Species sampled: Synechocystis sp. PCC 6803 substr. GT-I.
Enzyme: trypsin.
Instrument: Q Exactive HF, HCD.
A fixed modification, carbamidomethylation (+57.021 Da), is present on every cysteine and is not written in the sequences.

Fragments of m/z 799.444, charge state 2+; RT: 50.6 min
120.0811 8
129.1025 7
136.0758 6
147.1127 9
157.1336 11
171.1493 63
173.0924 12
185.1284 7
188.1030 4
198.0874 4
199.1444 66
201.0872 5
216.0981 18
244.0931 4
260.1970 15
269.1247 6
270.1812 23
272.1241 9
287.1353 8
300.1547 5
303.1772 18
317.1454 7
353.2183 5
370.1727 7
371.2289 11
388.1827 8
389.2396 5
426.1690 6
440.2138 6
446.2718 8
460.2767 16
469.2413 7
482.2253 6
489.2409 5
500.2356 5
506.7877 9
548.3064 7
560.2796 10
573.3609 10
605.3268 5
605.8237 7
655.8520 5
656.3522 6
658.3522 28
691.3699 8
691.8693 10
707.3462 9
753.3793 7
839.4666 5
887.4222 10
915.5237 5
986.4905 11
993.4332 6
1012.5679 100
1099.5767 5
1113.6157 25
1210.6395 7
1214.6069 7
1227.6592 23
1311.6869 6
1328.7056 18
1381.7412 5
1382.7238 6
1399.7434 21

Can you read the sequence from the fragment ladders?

At charge 2+, a precursor m/z of 799.444 gives a neutral mass of 1596.873 Da.

y ions read from the C-terminal end; the starting point is water plus a proton (19.018):
y1 147.1127: +128.0949 = K
y2 260.1970: +113.0843 = L/I
y3 389.2396: +129.0426 = E
y4 460.2767: +71.0371 = A
y5 573.3609: +113.0842 = L/I
y? 915.5237: +342.1628 = a gap that may be R + W (this step gives no order)
y? 1012.5679: +97.0442 = P
y? 1113.6157: +101.0478 = T
y? 1227.6592: +114.0435 = N
y? 1328.7056: +101.0464 = T
y? 1399.7434: +71.0378 = A
What remains between the final y ion and the whole peptide (MH+)? 198.14 = a gap consistent with V + V

The b ions, taken from the N-terminus, build up from a proton (1.007):
b2 199.1444: +198.1371 = a gap consistent with V + V
b3 270.1812: +71.0368 = A
b4 371.2289: +101.0477 = T

That gives <gap 198.1371>ATNTP<gap 342.1628>LAELK; these steps do not settle the rest. L is written for L/I.

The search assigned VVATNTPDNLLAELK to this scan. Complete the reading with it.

- VV: calculated 198.137, observed 198.1371
- DNL: calculated 342.154, observed 342.1628
Peptide mass: 1596.872 Da (calculated).

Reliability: 99%
Peak annotations: 129.10 -> y1-H2O+, 147.11 -> y1+, 157.13 -> int(LA-CO), 171.15 -> a2+, 173.09 -> int(AT), 185.13 -> int(LA), 188.10 -> int(TN-CO), 198.09 -> int(TN-H2O), 199.14 -> b2+, 201.09 -> int(AE), 216.10 -> int(TN), 260.20 -> y2+, 269.12 -> int(ATN-H2O), 270.18 -> b3+, 287.14 -> int(ATN), 317.15 -> int(TNT), 353.22 -> b4-H2O+, 371.23 -> b4+, 388.18 -> int(ATNT), 389.24 -> y3+, 440.21 -> int(PDNL), 460.28 -> y4+, 506.79 -> y9++, 548.31 -> y10-H2O++, 573.36 -> y5+, 605.33 -> y11-H2O++, 605.82 -> y11-NH3++, 655.85 -> y12-H2O++, 656.35 -> y12-H2O++ M+1, 691.37 -> y13-H2O++, 691.87 -> y13-H2O++ M+1, 915.52 -> y8+, 1012.57 -> y9+, 1113.62 -> y10+, 1210.64 -> y11-NH3+, 1227.66 -> y11+, 1311.69 -> y12-NH3+, 1328.71 -> y12+, 1381.74 -> y13-H2O+, 1382.72 -> y13-NH3+, 1399.74 -> y13+